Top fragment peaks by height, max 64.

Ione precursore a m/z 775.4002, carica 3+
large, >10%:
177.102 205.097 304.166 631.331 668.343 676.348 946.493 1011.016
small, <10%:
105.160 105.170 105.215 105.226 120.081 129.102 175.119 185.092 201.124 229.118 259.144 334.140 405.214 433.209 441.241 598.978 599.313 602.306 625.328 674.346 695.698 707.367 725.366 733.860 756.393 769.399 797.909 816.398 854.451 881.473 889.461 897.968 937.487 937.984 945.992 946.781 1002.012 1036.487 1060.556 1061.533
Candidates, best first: {"GFVEPSLKDANIGDRFQFQR": "99%"}
Modified residues: none; Molecular formula: C104H158N30O31; Calculated mass: 2323.1709 Da; Mass error: +3.4 ppm; Explained intensity: 74%; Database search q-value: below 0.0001; Protein's organism: Cellulophaga lytica; Neutral mass: 2323.179 Da; Order not shown by the fragments: A10-D14, F16-Q19
What each peak is: 175.119 (y1), 725.366 (y5), 881.473 (y6), 441.241 (y6(2+)), 676.348 (y11(2+)), 733.860 (y12(2+)), 797.909 (y13(2+)), 854.451 (y14(2+)), 897.968 (y15(2+)), 946.493 (y16(2+)), 1011.016 (y17(2+)), 674.346 (y17(3+)), 1060.556 (y18(2+)), 707.367 (y18(3+)), 756.393 (y19(3+)), 205.097 (b2), 304.166 (b3), 433.209 (b4), 889.461 (y15-17(2+)), 937.487 (y16-18(2+)), 1002.012 (y17-18(2+)), 177.102 (a2), 405.214 (a4), 769.399 (precursor-18(3+)), 185.092 (int(PS)), 201.124 (int(SL)), 229.118 (int(VE)), 120.081 (Imm-F)

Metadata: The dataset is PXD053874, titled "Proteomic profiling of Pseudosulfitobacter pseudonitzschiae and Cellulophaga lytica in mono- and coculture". Organisms in this study: Cellulophaga lytica and Pseudosulfitobacter pseudonitzschiae. The protease used was trypsin. Tandem mass spectra were obtained on Orbitrap Exploris 480 by means of HCD fragmentation.